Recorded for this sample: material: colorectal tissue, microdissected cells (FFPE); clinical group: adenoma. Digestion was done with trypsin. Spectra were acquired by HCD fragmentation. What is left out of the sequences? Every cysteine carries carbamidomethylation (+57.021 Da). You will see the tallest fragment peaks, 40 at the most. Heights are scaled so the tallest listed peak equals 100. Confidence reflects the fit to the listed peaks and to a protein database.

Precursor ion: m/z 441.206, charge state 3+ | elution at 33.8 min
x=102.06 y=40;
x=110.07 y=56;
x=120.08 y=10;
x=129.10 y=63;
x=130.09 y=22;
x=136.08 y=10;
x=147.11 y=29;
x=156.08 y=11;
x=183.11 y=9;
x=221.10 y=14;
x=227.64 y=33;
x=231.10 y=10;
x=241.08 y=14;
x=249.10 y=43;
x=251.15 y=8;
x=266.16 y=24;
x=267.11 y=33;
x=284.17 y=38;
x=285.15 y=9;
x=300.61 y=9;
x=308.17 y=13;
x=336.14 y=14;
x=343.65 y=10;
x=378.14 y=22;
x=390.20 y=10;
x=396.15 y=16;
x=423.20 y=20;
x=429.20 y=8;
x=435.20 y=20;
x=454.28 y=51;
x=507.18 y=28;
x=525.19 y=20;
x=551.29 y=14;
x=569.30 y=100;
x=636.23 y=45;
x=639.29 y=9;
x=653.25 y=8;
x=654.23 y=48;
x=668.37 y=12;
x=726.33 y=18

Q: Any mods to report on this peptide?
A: Yep: deamidation on Q3.

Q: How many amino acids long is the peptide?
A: 11 amino acid residues.

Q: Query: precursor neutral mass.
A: 1320.596 Da, from (m/z − 1.00728) × 3.

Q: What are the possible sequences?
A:
1. EHQ[Deamidated]EEVDGLHK 99%

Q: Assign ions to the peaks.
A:
147.11,y1
284.17,y2
454.28,y4
227.64,y4²⁺
569.30,y5
285.15,y5²⁺
668.37,y6
267.11,b2
396.15,b3
525.19,b4
654.23,b5
129.10,y1-H2O
130.09,y1-NH3
266.16,y2-H2O
551.29,y5-H2O
390.20,y7-H2O²⁺
249.10,b2-H2O
378.14,b3-H2O
507.18,b4-H2O
636.23,b5-H2O
102.06,a1
435.20,precursor-H2O³⁺
251.15,LH internal
308.17,GLH internal
423.20,DGLH internal
110.07,immonium H

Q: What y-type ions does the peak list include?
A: y1, y2, y4, y5 and y6.